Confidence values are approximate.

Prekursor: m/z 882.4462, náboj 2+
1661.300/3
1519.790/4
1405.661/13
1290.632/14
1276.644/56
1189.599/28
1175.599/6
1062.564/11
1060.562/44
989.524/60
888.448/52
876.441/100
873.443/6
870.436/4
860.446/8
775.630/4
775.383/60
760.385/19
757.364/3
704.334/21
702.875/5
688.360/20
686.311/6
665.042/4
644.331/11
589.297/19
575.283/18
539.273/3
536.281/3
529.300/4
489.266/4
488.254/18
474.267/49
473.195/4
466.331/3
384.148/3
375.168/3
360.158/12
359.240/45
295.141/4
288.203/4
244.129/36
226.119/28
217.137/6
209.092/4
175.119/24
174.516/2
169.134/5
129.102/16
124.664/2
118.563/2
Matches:
1) IMDKSEAITSVDDAIR | 0.99
Molecular formula: C73H126N20O28S
Error: +0.4 ppm
Intensity explained: 85%
Bonds covered: 14 of 15
Taxon: Homo sapiens
Measured neutral mass: 1762.878 Da
What each peak is:
175.119 → y1
217.137 → a2
244.129 → internal DK
288.203 → y2
359.240 → y3
360.158 → b3
375.168 → internal MDK
474.267 → y4
488.254 → b4
575.283 → b5
589.297 → y5
686.311 → b6-H2O
688.360 → y6
702.875 → y13^2
704.334 → b6
757.364 → b7-H2O
760.385 → y14^2
775.383 → y7
870.436 → b8-H2O
873.443 → parent-H2O^2
876.441 → y8
888.448 → b8
989.524 → y9
1060.562 → y10
1175.599 → b11
1189.599 → y11
1276.644 → y12
1290.632 → b12
1405.661 → b13

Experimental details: This sample is of Homo sapiens origin. Fragmentation by HCD.